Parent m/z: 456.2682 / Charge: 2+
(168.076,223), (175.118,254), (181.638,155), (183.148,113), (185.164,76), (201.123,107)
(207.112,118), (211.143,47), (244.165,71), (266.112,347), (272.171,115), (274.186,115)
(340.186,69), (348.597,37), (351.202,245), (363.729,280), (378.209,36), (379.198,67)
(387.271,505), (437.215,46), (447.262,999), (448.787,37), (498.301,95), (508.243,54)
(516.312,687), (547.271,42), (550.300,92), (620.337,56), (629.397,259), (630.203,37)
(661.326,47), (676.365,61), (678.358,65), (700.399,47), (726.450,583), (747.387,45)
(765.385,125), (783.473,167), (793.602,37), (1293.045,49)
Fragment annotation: 447.262 precursor-H2O 2+, 516.312 y4, 726.450 y6, 387.271 y3, 266.112 b3-NH3, 363.729 y6 2+, 629.397 y5, 175.118 y1, 168.076 b2-H2O, 783.473 y7, 274.186 y2, 183.148 internal-PL-CO, 498.301 y4-H2O, 340.186 internal-PLE, 379.198 b4-NH3, 620.337 b6-H2O, 508.243 b5-NH3, 211.143 internal-PL, 378.209 b4-H2O
Suggested sequence: QGPLELVR
Assignment confidence: 0.99
Mods: none; Monoisotopic mass: 910.5236 Da; Precursor mass error: -1.9 ppm; Matched intensity: 75%; Cleavages seen: 7 of 7; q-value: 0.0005; Protein: Phosphatidylinositol 4-kinase LSB6 (LSB6, P42951); Protein positions: 508-515; Precursor neutral mass: 910.522 Da; Residues the ladder does not order: none

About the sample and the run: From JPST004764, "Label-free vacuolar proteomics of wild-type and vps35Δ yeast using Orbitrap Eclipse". Sample organism: Saccharomyces cerevisiae. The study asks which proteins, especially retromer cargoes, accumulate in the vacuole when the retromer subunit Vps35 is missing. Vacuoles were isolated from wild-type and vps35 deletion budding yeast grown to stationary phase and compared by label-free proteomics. Vacuole isolation from stationary-phase cells; digestion with the Preomics iST kit; label-free DDA on an Orbitrap Eclipse with FAIMS (-45/-65 V); Proteome Discoverer search against UniProt yeast, 1% FDR. Sample details: strain: BY4741; material: isolated vacuoles; genotype: wild type; time: stationary phase. Proteins were digested with trypsin. Peptides were fragmented with HCD and the spectra were recorded on Orbitrap Eclipse.